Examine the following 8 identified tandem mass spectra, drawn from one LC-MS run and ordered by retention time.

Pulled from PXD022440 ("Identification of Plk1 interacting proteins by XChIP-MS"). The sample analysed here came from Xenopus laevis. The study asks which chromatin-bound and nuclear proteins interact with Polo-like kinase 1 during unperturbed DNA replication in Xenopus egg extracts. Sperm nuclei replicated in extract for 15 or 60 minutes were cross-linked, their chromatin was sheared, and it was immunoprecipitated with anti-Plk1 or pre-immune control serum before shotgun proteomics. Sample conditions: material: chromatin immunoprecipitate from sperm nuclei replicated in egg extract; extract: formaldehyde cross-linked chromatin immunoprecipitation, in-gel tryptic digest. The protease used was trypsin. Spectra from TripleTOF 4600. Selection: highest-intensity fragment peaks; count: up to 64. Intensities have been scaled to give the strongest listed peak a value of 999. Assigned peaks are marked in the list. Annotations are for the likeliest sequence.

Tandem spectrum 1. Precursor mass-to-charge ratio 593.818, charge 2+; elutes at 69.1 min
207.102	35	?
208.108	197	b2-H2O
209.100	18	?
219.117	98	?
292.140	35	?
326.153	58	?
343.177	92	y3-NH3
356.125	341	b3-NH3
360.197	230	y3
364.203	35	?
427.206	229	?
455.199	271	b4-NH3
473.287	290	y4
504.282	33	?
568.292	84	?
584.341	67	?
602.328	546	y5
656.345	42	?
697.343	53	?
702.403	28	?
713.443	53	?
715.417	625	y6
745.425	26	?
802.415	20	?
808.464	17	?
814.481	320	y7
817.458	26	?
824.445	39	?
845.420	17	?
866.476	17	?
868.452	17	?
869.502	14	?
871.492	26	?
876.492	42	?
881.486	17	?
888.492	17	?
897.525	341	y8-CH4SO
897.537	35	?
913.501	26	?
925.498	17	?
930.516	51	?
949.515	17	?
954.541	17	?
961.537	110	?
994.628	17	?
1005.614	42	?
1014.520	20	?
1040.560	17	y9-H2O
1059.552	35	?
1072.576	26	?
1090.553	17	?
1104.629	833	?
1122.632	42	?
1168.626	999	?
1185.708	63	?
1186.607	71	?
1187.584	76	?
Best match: QPM[Oxidation]VLEIGQR
Probability correct: 99%
Chemical formula: C50H87N15O16S
Calculated monoisotopic mass: 1185.6176 Da
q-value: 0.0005
Source protein: Elongation factor Tu (LOC108704215, A0A8J1LYE7)
Protein positions: 412-421

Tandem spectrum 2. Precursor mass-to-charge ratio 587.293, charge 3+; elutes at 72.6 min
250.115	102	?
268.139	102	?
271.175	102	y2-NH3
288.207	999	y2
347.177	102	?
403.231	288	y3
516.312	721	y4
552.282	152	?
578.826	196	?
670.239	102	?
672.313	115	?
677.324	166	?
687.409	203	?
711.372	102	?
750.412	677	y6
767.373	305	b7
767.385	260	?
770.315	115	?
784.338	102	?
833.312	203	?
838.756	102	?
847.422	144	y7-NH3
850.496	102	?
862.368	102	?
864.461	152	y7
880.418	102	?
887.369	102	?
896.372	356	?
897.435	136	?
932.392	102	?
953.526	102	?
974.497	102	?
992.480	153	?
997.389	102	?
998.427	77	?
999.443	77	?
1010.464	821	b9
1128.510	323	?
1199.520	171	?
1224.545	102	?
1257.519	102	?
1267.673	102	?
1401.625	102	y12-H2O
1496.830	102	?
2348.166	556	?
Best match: IQVHSSDENYALDIR
Probability correct: 90%
Chemical formula: C75H118N22O27
Calculated monoisotopic mass: 1758.8537 Da
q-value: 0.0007

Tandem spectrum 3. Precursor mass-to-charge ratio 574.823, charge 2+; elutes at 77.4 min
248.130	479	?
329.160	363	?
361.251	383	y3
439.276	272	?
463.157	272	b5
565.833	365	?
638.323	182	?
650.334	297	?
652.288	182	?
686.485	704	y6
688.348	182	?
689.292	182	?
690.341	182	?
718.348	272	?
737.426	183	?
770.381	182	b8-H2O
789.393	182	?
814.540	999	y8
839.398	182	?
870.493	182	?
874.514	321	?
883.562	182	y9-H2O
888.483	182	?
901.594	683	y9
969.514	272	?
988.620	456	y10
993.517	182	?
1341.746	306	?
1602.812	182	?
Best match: C[Carbamidomethyl]SSGAIIVLTK
Probability correct: 90%
Chemical formula: C49H89N13O16S
Calculated monoisotopic mass: 1147.6271 Da
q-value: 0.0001

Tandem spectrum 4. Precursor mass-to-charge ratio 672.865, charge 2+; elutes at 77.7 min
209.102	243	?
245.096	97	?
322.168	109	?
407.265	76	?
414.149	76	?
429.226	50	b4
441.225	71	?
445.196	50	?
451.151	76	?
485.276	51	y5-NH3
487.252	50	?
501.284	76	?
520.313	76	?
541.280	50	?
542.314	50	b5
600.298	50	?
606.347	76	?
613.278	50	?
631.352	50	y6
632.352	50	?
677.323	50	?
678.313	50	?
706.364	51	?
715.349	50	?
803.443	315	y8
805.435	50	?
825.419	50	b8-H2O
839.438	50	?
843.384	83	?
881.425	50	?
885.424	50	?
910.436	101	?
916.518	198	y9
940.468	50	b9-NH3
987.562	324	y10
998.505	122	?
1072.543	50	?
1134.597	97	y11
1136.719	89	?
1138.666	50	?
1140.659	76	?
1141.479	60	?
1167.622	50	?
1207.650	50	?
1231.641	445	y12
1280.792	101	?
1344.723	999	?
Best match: IPM[Oxidation]AITAENLGAK
Probability correct: 90%
Chemical formula: C58H101N15O19S
Calculated monoisotopic mass: 1343.7119 Da
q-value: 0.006

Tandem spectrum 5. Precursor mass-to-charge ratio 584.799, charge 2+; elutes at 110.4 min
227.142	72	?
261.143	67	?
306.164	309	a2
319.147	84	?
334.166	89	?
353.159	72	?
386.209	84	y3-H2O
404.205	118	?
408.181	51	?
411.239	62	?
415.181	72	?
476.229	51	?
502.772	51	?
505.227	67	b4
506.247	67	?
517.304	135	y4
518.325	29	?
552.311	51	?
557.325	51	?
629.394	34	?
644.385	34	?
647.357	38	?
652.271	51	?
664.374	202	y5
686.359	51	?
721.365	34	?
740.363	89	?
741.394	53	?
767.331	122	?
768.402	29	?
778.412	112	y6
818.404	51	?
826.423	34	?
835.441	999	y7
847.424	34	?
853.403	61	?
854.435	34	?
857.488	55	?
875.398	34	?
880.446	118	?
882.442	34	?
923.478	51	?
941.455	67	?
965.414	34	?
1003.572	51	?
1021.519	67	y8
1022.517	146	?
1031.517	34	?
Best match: FWGNFLQEK
Probability correct: 99%
Chemical formula: C57H77N13O14
Calculated monoisotopic mass: 1167.5713 Da
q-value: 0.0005
Source protein: NADH dehydrogenase [ubiquinone] 1 beta subcomplex subunit 6 (XELAEV_18006682mg, A0A974DZA1)
Protein positions: 46-54

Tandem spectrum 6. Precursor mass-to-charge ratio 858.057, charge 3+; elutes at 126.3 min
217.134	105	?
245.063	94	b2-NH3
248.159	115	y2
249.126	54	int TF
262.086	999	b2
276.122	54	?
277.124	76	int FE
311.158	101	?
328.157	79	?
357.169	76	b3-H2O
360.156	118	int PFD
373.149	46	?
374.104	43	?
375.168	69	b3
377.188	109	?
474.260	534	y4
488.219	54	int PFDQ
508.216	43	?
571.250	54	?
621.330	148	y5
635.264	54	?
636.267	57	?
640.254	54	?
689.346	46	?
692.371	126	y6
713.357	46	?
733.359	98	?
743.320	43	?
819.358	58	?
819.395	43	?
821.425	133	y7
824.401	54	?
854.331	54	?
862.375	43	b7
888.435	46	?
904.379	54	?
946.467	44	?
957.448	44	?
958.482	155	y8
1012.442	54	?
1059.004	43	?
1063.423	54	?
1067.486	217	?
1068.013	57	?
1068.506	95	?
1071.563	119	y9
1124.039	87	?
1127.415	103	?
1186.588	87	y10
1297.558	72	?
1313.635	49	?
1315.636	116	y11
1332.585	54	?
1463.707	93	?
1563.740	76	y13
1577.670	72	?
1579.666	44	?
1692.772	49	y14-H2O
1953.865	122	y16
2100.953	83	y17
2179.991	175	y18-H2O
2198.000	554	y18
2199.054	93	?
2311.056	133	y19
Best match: NM[Oxidation]IPFDQM[Oxidation]TFEDLHEAFPETK
Probability correct: 99%
Chemical formula: C114H166N26O38S2
Calculated monoisotopic mass: 2571.1298 Da
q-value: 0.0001
Source protein: ATP synthase subunit d, mitochondrial (atp5pd.L, Q6IRP7)
Protein positions: 124-144

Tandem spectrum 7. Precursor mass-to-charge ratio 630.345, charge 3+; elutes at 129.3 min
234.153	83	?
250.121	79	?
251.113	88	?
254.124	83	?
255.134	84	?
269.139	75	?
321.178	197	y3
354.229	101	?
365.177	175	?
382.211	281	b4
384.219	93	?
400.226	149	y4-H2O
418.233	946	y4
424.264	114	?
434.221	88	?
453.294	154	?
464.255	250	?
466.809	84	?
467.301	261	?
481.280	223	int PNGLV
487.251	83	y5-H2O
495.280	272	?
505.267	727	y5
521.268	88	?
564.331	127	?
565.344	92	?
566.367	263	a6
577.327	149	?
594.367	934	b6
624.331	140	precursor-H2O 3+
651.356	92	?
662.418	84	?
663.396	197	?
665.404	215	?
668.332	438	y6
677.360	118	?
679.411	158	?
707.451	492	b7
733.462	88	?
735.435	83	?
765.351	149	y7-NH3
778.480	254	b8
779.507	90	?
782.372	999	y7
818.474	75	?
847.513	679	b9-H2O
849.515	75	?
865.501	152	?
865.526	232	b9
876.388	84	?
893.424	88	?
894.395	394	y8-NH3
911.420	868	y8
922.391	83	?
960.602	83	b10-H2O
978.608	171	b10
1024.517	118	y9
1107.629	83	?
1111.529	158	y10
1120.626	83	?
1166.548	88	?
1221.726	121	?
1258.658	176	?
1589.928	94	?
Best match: LPNGLVIASLENYSPSSK
Probability correct: 95%
Other contenders: LPNGVLIASLENYSPSSK - 5%
The order of two neighbouring residues is in doubt.
Chemical formula: C84H137N21O28
Calculated monoisotopic mass: 1887.9942 Da
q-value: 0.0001
Source protein: Cytochrome b-c1 complex subunit 2, mitochondrial (uqcrc2.L, Q6DE33)
Protein positions: 41-58

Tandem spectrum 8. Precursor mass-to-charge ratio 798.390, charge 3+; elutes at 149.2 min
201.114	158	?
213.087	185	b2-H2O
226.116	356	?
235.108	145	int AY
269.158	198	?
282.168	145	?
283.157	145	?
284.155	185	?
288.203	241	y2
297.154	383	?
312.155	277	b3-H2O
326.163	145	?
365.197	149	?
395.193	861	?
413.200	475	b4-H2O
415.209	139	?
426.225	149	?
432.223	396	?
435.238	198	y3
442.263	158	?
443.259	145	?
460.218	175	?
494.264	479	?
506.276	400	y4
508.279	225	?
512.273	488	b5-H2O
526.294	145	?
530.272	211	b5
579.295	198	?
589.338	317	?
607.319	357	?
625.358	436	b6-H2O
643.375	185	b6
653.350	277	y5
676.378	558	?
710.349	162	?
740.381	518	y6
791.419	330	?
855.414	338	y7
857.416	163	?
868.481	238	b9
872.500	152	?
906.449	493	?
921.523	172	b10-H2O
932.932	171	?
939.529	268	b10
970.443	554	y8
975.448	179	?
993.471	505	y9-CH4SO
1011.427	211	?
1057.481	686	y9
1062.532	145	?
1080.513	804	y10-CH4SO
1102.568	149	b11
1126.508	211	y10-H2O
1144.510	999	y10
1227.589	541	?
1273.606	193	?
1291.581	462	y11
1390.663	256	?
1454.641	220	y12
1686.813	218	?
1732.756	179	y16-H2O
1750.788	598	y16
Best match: ETVTVLPGAAYFSSDDSFAM[Oxidation]IR
Probability correct: 99%
Chemical formula: C106H161N25O36S
Calculated monoisotopic mass: 2392.1257 Da
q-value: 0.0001